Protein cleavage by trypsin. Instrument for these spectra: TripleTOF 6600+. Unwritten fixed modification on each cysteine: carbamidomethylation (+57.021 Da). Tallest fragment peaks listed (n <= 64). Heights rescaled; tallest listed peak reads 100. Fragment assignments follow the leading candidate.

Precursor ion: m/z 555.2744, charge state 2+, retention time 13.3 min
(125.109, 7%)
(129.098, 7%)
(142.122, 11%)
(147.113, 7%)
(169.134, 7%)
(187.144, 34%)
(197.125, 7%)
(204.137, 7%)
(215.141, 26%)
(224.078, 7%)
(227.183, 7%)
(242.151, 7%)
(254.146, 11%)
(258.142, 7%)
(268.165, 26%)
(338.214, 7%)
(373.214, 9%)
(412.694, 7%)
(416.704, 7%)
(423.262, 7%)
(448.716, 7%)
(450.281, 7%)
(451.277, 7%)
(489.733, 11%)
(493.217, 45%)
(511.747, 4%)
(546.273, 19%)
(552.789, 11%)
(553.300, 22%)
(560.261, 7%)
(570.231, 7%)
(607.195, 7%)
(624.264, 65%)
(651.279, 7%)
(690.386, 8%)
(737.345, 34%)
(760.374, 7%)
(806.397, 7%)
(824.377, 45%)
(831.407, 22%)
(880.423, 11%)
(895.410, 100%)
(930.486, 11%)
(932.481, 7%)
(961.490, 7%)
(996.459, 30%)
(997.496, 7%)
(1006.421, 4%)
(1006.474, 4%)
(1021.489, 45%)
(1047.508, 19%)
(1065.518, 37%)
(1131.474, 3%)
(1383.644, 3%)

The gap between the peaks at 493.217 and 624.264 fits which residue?
Spacing 131.047 -> methionine (M), residue mass 131.040.

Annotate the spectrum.
493.217 y4, 624.264 y5 +M, 737.345 y6 +L, 824.377 y7 +S, 412.694 y7^2+, 895.410 y8 +A, 996.459 y9 +T, 215.141 b2 +LT, 373.214 b4 +AS, 560.261 y5-CH4SO, 760.374 y7-CH4SO, 489.733 y9-H2O^2+, 197.125 b2-H2O, 268.165 b3-H2O, 187.144 a2, 546.273 p-H2O^2+

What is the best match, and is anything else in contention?
LTASLMM[Oxidation]NGR - highly likely

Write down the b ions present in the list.
b2 and b4.

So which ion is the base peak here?
You are looking at y8 at m/z 895.410, which corresponds to the last 8 residues (ASLMMNGR), charge 1+.

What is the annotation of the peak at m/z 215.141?
Ion b2 is the peak at m/z 215.141: the first 2 residues (LT), charge 1+.